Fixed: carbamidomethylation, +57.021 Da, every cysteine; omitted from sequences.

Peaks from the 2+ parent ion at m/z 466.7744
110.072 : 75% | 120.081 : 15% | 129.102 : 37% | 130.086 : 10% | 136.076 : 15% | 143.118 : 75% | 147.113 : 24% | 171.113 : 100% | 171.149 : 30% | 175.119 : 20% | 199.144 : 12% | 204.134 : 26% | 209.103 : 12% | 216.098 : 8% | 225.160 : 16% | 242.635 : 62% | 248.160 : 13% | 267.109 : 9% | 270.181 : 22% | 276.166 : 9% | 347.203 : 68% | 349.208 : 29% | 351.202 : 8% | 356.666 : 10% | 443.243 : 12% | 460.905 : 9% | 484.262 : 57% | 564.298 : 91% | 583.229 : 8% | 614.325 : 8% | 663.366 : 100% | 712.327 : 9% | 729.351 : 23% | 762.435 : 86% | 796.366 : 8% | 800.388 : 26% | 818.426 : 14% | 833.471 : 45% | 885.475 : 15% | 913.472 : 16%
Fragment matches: 147.113 = y1, 248.160 = y2, 349.208 = y3, 564.298 = y5, 663.366 = y6, 762.435 = y7, 833.471 = y8, 171.113 = b2, 270.181 = b3, 129.102 = y1-H2O, 130.086 = y1-NH3, 143.118 = a2, 171.149 = int. VV-CO, 199.144 = int. VV, 216.098 = int. SQ
Putative peptide: VAVVSQTTK
P(correct): 0.99
Mods: none; Molecular formula: C40H73N11O14; Theoretical neutral mass: 931.5338 Da; Matched intensity: 55%; Bond coverage: 7 of 8; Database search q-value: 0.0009
Further peaks fit a co-eluting peptide: KDRVDDALHATR (3+), giving 175.119 = y1, 276.166 = y2, 347.203 = y3, 484.262 = y4, 614.325 = b5, 729.351 = b6, 800.388 = b7, 913.472 = b8

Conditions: Sample conditions: organism: microbial mat metagenome (Epsilon- and Gammaproteobacteria); material: filamentous microbial biofilm; setting: shallow-water marine gas vent, about 3 m depth; extract: total protein, Laemmli buffer and urea, in-gel trypsin digest; method: label-free nanoLC-MS/MS, C18, Q Exactive HF, data-dependent acquisition. Enzymatic digestion was performed using trypsin.